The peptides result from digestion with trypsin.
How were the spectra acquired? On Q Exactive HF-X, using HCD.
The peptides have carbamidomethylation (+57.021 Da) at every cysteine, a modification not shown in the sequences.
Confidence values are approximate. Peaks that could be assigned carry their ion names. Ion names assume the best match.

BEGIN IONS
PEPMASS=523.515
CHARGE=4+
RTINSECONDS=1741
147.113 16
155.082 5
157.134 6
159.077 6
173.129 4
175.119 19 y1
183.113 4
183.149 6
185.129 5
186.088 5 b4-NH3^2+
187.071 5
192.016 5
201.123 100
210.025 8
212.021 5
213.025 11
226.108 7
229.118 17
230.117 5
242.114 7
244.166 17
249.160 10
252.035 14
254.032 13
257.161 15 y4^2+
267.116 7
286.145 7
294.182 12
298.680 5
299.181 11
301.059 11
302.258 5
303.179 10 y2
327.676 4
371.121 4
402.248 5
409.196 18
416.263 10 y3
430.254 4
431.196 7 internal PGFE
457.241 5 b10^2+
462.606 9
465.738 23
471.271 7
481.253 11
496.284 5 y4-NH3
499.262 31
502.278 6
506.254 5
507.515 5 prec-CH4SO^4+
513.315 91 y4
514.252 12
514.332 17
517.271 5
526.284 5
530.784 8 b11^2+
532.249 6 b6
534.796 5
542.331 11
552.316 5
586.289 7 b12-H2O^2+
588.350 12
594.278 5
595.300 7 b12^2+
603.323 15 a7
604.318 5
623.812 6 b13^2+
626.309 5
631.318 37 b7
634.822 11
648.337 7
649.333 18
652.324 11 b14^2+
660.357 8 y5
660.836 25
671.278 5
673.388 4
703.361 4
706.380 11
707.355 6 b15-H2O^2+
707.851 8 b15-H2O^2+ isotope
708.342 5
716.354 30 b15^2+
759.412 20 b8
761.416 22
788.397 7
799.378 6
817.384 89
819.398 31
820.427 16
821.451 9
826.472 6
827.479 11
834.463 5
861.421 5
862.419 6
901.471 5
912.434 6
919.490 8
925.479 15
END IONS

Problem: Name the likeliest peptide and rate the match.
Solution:
#1 SRSGGSVKPGFEGGQM[Oxidation]PLQR 0.99

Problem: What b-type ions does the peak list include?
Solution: b6, b7, b8, b10, b11, b12, b13, b14 and b15.

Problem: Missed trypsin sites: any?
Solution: Cleavage did not occur after R2; the total is 1.

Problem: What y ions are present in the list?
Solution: y1, y2, y3, y4 and y5.

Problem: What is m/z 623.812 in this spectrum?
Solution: The ion observed at m/z 623.812 is b13^2+. It represents the first 13 residues (SRSGGSVKPGFEG), charge 2+.